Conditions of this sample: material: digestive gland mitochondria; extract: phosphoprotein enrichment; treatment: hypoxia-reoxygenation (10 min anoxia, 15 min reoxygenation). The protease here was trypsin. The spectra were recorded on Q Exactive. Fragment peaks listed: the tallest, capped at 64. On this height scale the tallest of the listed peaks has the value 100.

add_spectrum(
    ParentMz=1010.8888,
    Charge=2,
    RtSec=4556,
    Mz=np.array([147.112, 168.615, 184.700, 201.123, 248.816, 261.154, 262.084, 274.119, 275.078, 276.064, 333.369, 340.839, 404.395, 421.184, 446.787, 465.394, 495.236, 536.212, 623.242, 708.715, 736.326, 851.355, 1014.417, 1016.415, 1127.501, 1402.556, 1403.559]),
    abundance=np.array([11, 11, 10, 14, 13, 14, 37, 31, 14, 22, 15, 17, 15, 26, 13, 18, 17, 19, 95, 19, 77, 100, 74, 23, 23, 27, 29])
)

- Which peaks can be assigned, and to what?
  147.112 [y1] | 201.123 [internal-LS] | 261.154 [y2] | 262.084 [b2] | 274.119 [internal-C(+57.02)L] | 275.078 [internal-C(+57.02)N] | 276.064 [internal-DC(+57.02)] | 421.184 [y3] | 536.212 [y4] | 623.242 [y5] | 736.326 [y6] | 851.355 [y7] | 1014.417 [y8] | 1127.501 [y9] | 1402.556 [y11] | 1403.559 [y11 M+1]

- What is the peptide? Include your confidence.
  TC(+57.02)NNEDC(+57.02)LYDLSDC(+57.02)NK (99%)

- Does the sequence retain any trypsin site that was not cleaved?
  None present.